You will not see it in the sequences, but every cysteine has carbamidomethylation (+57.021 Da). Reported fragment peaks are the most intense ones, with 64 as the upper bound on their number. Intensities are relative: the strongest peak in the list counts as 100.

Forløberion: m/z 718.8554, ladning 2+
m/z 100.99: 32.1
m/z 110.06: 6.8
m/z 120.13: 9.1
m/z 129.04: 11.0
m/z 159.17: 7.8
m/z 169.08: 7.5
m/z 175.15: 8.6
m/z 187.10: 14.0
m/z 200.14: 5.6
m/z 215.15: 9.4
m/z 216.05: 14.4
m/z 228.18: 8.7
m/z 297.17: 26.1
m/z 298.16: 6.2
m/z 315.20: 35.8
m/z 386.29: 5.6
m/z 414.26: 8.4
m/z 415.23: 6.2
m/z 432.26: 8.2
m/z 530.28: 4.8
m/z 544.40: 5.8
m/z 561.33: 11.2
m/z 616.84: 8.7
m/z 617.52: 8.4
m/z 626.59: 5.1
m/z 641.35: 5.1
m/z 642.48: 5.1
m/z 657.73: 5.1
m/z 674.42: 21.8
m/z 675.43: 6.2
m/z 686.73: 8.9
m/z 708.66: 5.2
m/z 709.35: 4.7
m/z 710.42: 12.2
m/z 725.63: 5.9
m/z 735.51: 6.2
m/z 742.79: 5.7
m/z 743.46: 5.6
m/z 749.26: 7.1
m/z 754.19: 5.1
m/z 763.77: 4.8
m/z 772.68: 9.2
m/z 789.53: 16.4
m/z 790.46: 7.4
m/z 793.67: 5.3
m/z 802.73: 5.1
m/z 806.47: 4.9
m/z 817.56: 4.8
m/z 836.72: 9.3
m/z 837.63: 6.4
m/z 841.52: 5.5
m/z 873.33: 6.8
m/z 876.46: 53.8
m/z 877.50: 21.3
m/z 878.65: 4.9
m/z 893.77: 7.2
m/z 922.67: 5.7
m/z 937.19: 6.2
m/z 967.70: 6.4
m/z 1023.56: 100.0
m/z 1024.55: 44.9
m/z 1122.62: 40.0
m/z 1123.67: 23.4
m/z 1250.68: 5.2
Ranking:
- VSQVFSDLEQER (confidence 0.99)
Elemental formula: C61H97N17O23
Calculated monoisotopic mass: 1435.6943 Da
Error: +1.3 ppm
Cleavages seen: 8 of 11
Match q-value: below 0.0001
From protein: Aquarius, putative (TGME49_314410, S8G2P7)
Species: Toxoplasma gondii
Ions assigned:
ion	m/z
immonium F	120.13
a2	159.17
b2-H2O	169.08
y1	175.15
b2	187.10
b3-H2O	297.17
b3	315.20
a4	386.29
b4	414.26
y3	432.26
b5-NH3	544.40
y4 or b5	561.33
y10-H2O²⁺	616.84
y5	674.42
y5 iso1	675.43
y6	789.53
y6 iso1	790.46
y7	876.46
y7 iso1	877.50
y8	1023.56
y8 iso1	1024.55
y9	1122.62
y9 iso1	1123.67
y10	1250.68

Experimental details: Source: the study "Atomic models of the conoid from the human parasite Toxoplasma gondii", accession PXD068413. The biological material was derived from Toxoplasma gondii. Digestion of the proteins employed trypsin. Data acquired on Orbitrap Eclipse. Fragment tolerance: 0.5 m/z.